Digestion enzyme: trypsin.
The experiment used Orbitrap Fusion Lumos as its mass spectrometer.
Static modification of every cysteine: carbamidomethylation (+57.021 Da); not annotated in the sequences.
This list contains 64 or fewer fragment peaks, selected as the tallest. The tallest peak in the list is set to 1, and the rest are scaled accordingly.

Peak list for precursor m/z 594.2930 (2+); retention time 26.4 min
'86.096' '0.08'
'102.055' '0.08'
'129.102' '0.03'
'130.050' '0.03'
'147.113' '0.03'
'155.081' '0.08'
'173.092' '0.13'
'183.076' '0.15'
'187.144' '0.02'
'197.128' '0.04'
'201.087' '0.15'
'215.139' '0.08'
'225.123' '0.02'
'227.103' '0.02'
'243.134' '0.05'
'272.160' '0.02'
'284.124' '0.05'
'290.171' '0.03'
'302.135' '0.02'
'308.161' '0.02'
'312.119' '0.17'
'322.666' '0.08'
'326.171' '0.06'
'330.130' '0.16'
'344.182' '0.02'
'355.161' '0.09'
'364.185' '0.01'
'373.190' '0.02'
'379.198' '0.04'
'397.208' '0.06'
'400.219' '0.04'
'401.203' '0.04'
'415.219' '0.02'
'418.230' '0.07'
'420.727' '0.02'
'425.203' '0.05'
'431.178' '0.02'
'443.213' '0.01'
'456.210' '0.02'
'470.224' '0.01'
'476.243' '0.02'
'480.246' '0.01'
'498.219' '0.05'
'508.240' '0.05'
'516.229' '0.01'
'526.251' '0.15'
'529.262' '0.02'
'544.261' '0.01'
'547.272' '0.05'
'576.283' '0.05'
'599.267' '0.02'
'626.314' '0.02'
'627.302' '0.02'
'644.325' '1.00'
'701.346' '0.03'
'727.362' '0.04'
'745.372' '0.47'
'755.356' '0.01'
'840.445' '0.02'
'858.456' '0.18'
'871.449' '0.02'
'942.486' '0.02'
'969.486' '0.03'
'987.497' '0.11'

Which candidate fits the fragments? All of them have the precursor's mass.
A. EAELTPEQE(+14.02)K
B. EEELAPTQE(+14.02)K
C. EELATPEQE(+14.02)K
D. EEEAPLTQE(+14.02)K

A; EAELTPEQE(+14.02)K.

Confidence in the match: 0.90
Labelled peaks: 86.096: immonium L/I | 102.055: a1 | 129.102: y1-18 | 147.113: y1 | 173.092: a2 | 183.076: b2-18 | 187.144: int LT-28 | 197.128: int LT-18 | 201.087: b2 | 215.139: int LT | 225.123: int EL-18 | 227.103: int PE | 243.134: int EL | 272.160: y2-18 | 290.171: y2 | 302.135: a3 | 312.119: b3-18 | 322.666: y5^2 | 326.171: int ELT-18 | 330.130: b3 | 344.182: int ELT | 355.161: int PEQ | 364.185: y6-18^2 | 373.190: y6^2 | 400.219: y3-18 | 401.203: y3-17 | 415.219: a4 | 418.230: y3 | 420.727: y7-18^2 | 425.203: b4-18 | 443.213: b4 | 456.210: int TPEQ | 498.219: int PEQE(+14.02) | 526.251: b5-18 | 529.262: y4-18 | 544.261: b5 | 547.272: y4 | 626.314: y5-18 | 627.302: y5-17 | 644.325: y5 | 727.362: y6-18 | 745.372: y6 | 840.445: y7-18 | 858.456: y7 | 969.486: y8-18 | 987.497: y8